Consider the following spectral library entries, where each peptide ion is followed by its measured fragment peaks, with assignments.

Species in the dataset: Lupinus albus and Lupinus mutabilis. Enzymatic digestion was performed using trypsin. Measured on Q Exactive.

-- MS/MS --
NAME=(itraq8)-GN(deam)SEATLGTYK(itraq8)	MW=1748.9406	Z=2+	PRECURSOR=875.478
|peak_mz|int|annotation|
|-----|-----|-----|
|110.07|4||
|136.08|12||
|139.09|15||
|141.10|13||
|143.10|22||
|145.11|29||
|147.11|11||
|149.12|13||
|157.10|6||
|159.10|6||
|161.11|7||
|163.11|8||
|165.12|3||
|175.12|5||
|188.13|6||
|201.19|47||
|203.19|17||
|205.19|27||
|219.20|35||
|221.20|13||
|223.20|21||
|251.14|4||
|305.21|18|intact tag|
|362.23|26|b1|
|376.25|6||
|380.24|14||
|405.27|4||
|418.29|6||
|433.24|3||
|451.32|35|y1|
|477.26|100|b2|
|535.27|3||
|614.38|13|y2|
|665.87|20||
|693.33|13|b4|
|715.43|7|y3|
|758.41|6||
|764.37|15|b5|
|772.45|22|y4|
|810.47|5||
|847.40|9|b6-H2O|
|866.47|33|parent-H2O^2+|
|885.53|8|y5|
|960.49|5|b7-H2O|
|969.49|7||
|978.51|13|b7|
|986.58|9|y6|
|1035.53|9|b8|
|1118.56|9|b9-H2O|
|1130.09|11||
|1259.62|6||
|1273.69|48|y9|
|1299.64|8|b10|
|1316.65|5||
|1388.72|9|y10|
|1427.73|14||
|1445.74|76||
|1455.70|7||
|1527.75|9||
|1530.76|14||
|1583.81|7||
|1588.83|6||
|1603.83|12||
|1606.84|9||
Confidence in the match: 0.99

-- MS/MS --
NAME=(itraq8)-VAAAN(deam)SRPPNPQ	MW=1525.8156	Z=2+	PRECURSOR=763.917
|peak_mz|int|annotation|
|-----|-----|-----|
|101.08|7||
|102.06|7||
|127.11|5||
|129.09|6||
|136.08|9||
|139.09|9||
|141.10|17||
|143.11|39||
|145.11|51||
|147.10|18||
|149.12|9||
|155.08|5||
|157.10|4||
|159.10|10||
|161.11|11||
|163.11|15||
|171.11|6||
|175.12|6||
|186.11|8||
|188.13|10||
|201.19|63||
|203.18|20||
|205.19|11||
|214.12|6|int. AAA|
|219.20|49||
|221.20|16||
|242.12|6||
|244.13|19|y2|
|255.15|5||
|285.16|12||
|305.21|36|intact tag|
|309.16|8|int. PPN|
|376.27|19||
|404.28|76|b1|
|420.24|12||
|433.27|7||
|451.32|30||
|475.32|22|b2|
|546.36|13|b3|
|552.28|33|y5|
|565.36|6||
|642.35|11|b10^2+|
|652.39|6||
|690.37|6||
|709.41|10||
|731.40|7||
|732.42|22|b5|
|741.95|16||
|743.43|18||
|754.91|22|parent-H2O^2+|
|795.41|63|y7|
|806.46|25||
|910.44|9|y8|
|975.55|6|b7|
|981.48|17|y9|
|1052.52|27|y10|
|1108.54|13||
|1123.55|88|y11|
|1204.62|7||
|1222.62|100||
|1308.64|22||
|1364.71|9||
|1382.72|24||
|1384.72|14||
Confidence in the match: 0.99

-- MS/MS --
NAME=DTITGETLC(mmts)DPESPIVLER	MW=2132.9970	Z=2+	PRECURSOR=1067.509
|peak_mz|int|annotation|
|-----|-----|-----|
|102.06|5||
|127.09|4||
|130.08|3||
|133.06|3||
|136.08|5||
|141.10|3||
|143.10|6||
|145.11|9||
|147.11|2||
|149.12|3||
|157.10|2||
|159.09|5||
|161.11|4||
|163.11|3||
|169.14|4||
|175.12|11|y1|
|183.13|4||
|187.15|5|int. TI-CO|
|189.09|4|a2|
|191.11|11||
|197.13|3|int. TI-H2O|
|199.07|3|b2-H2O|
|201.19|13||
|203.19|4||
|211.15|3|int. PI|
|215.14|7|int. TI|
|217.08|6|b2|
|219.20|11||
|221.20|3||
|227.11|2||
|288.12|8|int. TGE|
|298.18|3|int. SPI|
|305.21|7||
|312.16|11||
|326.17|2||
|330.17|5|b3|
|371.16|5||
|376.25|4||
|389.17|4|int. TGET|
|413.20|5|b4-H2O|
|417.25|7|y3|
|431.22|6|b4|
|434.26|7||
|451.31|15||
|468.28|4||
|470.23|3|b5-H2O|
|516.32|5|y4|
|535.30|4||
|548.37|5||
|564.40|7||
|700.32|7|b7-H2O|
|726.45|10|y6|
|749.42|7||
|813.50|11|y7|
|942.51|4|y8|
|1039.58|100|y9|
|1046.52|11||
|1154.61|18|y10|
|1303.60|33|y11|
|1381.74|7||
|1416.69|18|y12|
|1517.73|18|y13|
|1646.77|5|y14|
|1703.77|11|y15|
Confidence in the match: 0.99

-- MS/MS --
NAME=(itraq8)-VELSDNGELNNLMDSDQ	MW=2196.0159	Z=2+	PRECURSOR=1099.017
|peak_mz|int|annotation|
|-----|-----|-----|
|102.06|6||
|104.06|8|Imm-M|
|130.05|21|y1-NH3|
|136.08|8||
|141.10|15||
|143.10|25||
|145.11|28||
|147.08|63||
|149.12|8||
|161.11|6||
|163.11|10||
|175.10|7||
|185.05|13||
|201.18|43||
|203.15|16||
|219.20|37||
|221.20|9||
|229.10|12||
|245.09|11||
|247.08|8||
|262.11|25|y2|
|300.08|7||
|305.21|26|intact tag|
|312.15|7||
|325.15|8||
|342.18|12|int. LNN|
|349.14|8|y3|
|362.17|7||
|376.25|18||
|404.28|57|b1|
|418.30|7||
|434.25|39||
|451.32|50||
|464.16|8|y4|
|489.33|11||
|533.32|42|b2|
|547.34|33||
|595.20|13|y5|
|618.37|31||
|646.41|38|b3|
|677.41|100||
|689.42|18||
|733.43|13|b4|
|736.36|17||
|745.39|18||
|746.43|24||
|792.43|11||
|801.92|33||
|817.47|25||
|848.46|32|b5|
|962.50|17|b6|
|999.56|14||
|1019.52|16|b7|
|1091.09|17||
|1109.58|23||
|1148.57|65|b8|
|1207.63|18||
|1261.64|34|b9|
|1375.69|21|b10|
|1472.70|13|b11-NH3|
|1489.73|32|b11|
|1523.78|39||
|1585.74|11||
|1602.82|15|b12|
Confidence in the match: 0.99